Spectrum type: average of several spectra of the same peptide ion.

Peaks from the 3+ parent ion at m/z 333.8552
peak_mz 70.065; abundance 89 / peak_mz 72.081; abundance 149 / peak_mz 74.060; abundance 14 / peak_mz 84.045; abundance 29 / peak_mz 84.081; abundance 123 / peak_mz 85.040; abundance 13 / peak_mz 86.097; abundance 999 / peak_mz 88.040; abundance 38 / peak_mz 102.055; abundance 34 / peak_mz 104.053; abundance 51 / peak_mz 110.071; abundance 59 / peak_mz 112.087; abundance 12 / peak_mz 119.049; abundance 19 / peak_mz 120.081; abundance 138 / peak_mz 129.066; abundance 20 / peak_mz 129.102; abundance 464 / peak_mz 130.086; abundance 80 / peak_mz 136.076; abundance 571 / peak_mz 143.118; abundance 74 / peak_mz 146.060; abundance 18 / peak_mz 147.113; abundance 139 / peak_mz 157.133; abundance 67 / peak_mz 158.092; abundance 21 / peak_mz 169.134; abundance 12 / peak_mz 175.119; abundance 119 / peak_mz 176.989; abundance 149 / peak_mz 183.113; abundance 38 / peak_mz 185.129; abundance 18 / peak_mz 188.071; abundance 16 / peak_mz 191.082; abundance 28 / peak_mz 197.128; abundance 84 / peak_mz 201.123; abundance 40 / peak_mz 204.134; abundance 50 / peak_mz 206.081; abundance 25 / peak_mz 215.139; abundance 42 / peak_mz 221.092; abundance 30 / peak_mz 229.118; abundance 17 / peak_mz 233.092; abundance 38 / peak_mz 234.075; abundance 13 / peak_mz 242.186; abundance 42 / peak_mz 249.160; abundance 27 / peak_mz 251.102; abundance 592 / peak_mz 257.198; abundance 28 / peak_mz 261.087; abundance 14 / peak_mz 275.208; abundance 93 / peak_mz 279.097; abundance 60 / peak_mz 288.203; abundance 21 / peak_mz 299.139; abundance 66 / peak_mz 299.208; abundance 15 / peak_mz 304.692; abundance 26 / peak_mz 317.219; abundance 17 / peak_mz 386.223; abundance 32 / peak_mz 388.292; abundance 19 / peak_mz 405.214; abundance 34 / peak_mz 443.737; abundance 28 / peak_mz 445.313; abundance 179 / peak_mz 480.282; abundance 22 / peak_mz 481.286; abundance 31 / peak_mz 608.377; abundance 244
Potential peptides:
1) LDYYGLKK (0.99)
Calculated monoisotopic mass: 998.5437 Da; Share of listed intensity explained: 70%; Backbone bonds with an ion: 7 of 7; Protein match: Catalase-peroxidase (katG, P13029); Residues: 69-76; Species: Escherichia coli; Residues the ladder does not order: none
Assignments: y1 = 147.113; y1++ = 74.060; y2 = 275.208; y3 = 388.292; y4 = 445.313; y5 = 608.377; y5++ = 304.692; y6++ = 386.223; y7++ = 443.737; b2 = 229.118; y1-H2O = 129.102; y1-NH3 = 130.086; y2-H2O = 257.198; a2 = 201.123; YG internal = 221.092; LK internal = 242.186; DY-CO internal = 251.102; DY internal = 279.097; GLK internal = 299.208; immonium K-NH3 = 84.081; immonium L/I = 86.097; immonium D = 88.040; immonium Y = 136.076

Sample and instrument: The biological material was derived from Escherichia coli. The technique used to fragment the peptides was HCD.